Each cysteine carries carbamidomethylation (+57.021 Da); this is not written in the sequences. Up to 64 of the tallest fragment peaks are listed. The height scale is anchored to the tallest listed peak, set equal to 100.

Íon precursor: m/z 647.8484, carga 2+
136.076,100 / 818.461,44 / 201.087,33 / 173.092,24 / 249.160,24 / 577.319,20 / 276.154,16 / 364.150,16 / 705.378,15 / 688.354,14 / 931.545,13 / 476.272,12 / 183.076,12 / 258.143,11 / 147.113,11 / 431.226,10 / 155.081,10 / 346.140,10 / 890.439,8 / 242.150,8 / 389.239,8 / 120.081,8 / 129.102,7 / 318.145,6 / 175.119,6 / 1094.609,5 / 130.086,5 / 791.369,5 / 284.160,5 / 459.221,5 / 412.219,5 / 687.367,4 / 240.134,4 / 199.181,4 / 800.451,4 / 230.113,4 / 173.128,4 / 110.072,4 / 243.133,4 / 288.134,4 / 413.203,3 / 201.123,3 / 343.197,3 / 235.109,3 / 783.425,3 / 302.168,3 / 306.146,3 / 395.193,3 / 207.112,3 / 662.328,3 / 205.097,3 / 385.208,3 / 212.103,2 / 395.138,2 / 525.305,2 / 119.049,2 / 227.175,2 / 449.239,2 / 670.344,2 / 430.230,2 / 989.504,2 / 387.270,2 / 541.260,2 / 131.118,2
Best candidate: EAYILQTSLEK [secure, 99%]
Formula: C58H95N13O20
Calculated monoisotopic mass: 1293.6816 Da
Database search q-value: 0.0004
Fragment annotation: 147.113 = y1, 276.154 = y2, 389.239 = y3, 476.272 = y4, 577.319 = y5, 705.378 = y6, 818.461 = y7, 931.545 = y8, 1094.609 = y9, 201.087 = b2, 364.150 = b3, 129.102 = y1-18, 130.086 = y1-17, 258.143 = y2-18, 687.367 = y6-18, 688.354 = y6-17, 800.451 = y7-18, 183.076 = b2-18, 346.140 = b3-18, 459.221 = b4-18, 173.092 = a2, 173.128 = SL-28 internal, 199.181 = IL-28 internal, 201.123 = SL internal, 207.112 = AY-28 internal, 212.103 = QT-18 internal, 227.175 = IL internal, 230.113 = QT internal, 235.109 = AY internal, 242.150 = LQ internal, 243.133 = LE internal, 343.197 = LQT internal, 430.230 = LQTS internal, 136.076 = imm(Y)

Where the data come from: The study's record names Spodoptera frugiperda and Trichoplusia ni. Sample details: strain: Sf21; material: cells; extract: tryptic peptides, high pH reversed-phase prefractionated; method: MaxQuant Andromeda peak list, HCD FTMS. Proteins were cut into peptides with trypsin. Fragment peaks have been charge-reduced to 1+ wherever their charge could be determined.